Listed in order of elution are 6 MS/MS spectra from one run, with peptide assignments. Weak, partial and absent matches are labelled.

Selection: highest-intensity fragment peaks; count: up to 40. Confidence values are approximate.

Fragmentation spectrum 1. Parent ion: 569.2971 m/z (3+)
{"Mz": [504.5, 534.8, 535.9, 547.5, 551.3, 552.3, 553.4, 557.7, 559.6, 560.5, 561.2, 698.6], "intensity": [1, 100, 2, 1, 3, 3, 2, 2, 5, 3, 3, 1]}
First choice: not identified

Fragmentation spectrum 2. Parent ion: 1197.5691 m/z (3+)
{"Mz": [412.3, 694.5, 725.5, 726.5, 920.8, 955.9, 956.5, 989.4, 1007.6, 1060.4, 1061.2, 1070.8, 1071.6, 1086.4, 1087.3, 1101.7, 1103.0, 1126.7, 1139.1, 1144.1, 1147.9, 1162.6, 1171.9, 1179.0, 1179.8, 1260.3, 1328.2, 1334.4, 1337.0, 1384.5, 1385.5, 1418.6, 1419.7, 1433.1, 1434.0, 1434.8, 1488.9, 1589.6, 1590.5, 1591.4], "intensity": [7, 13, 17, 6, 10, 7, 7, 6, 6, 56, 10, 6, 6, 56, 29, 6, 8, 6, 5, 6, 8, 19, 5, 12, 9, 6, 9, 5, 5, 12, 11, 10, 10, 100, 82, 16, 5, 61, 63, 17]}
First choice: DPAQPSEPPPWTDPPHPGAEEASGAPEVAAATAAAAK as its M+2 isotope - 60%
Fragment ions: [(412.3, "b4"), (725.5, "b7"), (726.5, "b7 iso1"), (920.8, "y21++"), (956.5, "y11-NH3"), (989.4, "y22++"), (1070.8, "y12"), (1086.4, "y24++"), (1103.0, "y34+++"), (1126.7, "y35+++"), (1260.3, "b25++"), (1384.5, "y29++"), (1418.6, "b13"), (1419.7, "b13 iso1"), (1433.1, "y30++"), (1589.6, "y33++")]

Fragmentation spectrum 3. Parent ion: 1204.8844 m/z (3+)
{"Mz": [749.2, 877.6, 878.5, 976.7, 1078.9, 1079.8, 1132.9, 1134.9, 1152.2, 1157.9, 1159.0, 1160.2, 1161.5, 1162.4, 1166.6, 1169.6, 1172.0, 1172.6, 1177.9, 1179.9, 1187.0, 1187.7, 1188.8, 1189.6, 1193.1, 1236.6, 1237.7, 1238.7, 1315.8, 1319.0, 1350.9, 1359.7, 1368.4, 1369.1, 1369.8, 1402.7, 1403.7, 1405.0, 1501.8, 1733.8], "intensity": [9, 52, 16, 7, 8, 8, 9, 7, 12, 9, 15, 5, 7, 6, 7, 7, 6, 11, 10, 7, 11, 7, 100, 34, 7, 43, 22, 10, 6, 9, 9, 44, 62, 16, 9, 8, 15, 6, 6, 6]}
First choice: GTSVMVTHYFLPPDDAVQ[Deamidated]SDDDSGTVPDYNQLK - 25%; alternatively GTSVMVTHYFLPPDDAVQSDDDSGTVPDYNQLK as its M+1 isotope - 10%; alternatively GTSVMVTHYFLPPDDAVQSDDDSGTVPDYN[Deamidated]QLK - 5%
Fragment ions (best match): [(877.6, "y7"), (878.5, "y7 iso1"), (1152.2, "y31+++"), (1188.8, "y22++"), (1236.6, "b11"), (1237.7, "b11 iso1"), (1315.8, "b12-H2O"), (1319.0, "y24++ or b25++"), (1359.7, "b26-H2O++"), (1368.4, "b26++"), (1402.7, "a13"), (1733.8, "b32++")]

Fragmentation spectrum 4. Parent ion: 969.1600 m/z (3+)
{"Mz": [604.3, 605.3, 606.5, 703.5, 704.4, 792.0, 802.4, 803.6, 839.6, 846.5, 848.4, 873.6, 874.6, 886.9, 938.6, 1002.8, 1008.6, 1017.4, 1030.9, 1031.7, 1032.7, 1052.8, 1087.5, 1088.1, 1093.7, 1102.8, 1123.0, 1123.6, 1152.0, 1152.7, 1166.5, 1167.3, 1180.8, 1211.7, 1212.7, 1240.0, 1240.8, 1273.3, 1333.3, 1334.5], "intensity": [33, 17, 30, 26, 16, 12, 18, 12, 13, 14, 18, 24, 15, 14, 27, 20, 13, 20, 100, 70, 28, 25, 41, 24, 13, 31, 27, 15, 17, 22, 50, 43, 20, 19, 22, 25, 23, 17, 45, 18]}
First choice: LQDAFSAIGQNADLDLPQIAVVGGQSAGK with a sodium ion in place of a proton (+21.982 Da); the site is not settled - 40%
Fragment ions: [(604.3, "y7"), (605.3, "y7 iso1"), (606.5, "y13++"), (703.5, "y8"), (704.4, "y8 iso1"), (802.4, "y9"), (846.5, "b8"), (848.4, "b16++"), (873.6, "y10"), (874.6, "y10 iso1"), (1017.4, "b19++"), (1030.9, "y21++"), (1052.8, "b20++"), (1087.5, "y22++"), (1123.0, "y23++"), (1152.0, "b22++"), (1166.5, "y24++"), (1211.7, "y13"), (1240.0, "y25++")]

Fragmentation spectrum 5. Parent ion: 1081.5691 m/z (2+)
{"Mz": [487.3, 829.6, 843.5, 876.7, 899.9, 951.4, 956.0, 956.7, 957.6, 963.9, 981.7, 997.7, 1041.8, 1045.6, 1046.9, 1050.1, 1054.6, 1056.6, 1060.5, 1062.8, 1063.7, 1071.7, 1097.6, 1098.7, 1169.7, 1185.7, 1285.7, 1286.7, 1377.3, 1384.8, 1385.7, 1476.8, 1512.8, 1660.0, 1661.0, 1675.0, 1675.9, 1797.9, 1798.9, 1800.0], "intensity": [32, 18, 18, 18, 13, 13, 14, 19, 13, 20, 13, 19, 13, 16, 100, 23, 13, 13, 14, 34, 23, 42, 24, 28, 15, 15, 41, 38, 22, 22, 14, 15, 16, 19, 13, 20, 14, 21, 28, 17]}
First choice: YPQLFQVTLDIEVQPQDK as its M+1 isotope - 98%
Fragment ions: [(487.3, "y4"), (843.5, "y7"), (876.7, "b7"), (951.4, "y16++"), (956.7, "y8"), (957.6, "y8 iso1"), (1054.6, "y9-NH3"), (1071.7, "y9"), (1285.7, "y11"), (1286.7, "y11 iso1"), (1384.8, "y12"), (1385.7, "y12 iso1"), (1512.8, "y13"), (1660.0, "y14"), (1661.0, "y14 iso1"), (1675.0, "b14"), (1675.9, "b14 iso1")]

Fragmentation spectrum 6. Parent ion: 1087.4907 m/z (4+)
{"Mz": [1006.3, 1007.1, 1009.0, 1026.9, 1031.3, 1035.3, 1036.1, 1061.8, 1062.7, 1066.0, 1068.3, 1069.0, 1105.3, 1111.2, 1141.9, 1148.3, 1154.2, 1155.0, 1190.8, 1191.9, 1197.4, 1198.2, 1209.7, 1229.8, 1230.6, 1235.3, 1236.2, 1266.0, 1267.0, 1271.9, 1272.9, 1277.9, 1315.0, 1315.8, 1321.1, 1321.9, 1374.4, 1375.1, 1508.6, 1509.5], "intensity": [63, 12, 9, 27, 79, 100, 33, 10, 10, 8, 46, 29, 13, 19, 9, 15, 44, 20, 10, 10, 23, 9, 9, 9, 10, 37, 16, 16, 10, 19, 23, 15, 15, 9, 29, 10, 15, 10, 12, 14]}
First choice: LLC[Carbamidomethyl]EQNEEEVSPQLFTFHEAVSQ[Deamidated]MVEMEEQVVEDHR - 30%; alternatively LLC[Carbamidomethyl]EQNEEEVSPQLFTFHEAVSQMVEMEEQ[Deamidated]VVEDHR - 20%; alternatively LLC[Carbamidomethyl]EQN[Deamidated]EEEVSPQLFTFHEAVSQMVEMEEQVVEDHR - 10%; alternatively LLC[Carbamidomethyl]EQNEEEVSPQLFTFHEAVSQMVEMEEQVVEDHR as its M+1 isotope - 10%
Fragment ions (best match): [(1006.3, "y25+++"), (1035.3, "y26+++"), (1068.3, "y27+++"), (1154.2, "y29+++"), (1235.3, "y31+++")]

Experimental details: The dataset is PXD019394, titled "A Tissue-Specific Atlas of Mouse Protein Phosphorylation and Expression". Source organism: Mus musculus. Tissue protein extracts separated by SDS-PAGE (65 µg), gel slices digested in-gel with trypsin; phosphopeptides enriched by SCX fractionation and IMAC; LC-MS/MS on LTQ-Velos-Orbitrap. Sample details: run type: fraction series; material: brain; extract: whole proteome, in-gel tryptic digest; fraction: 5. Protease used: trypsin. For these spectra the fragmentation method was CID. MS2 resolution: low (0.5 m/z tolerance).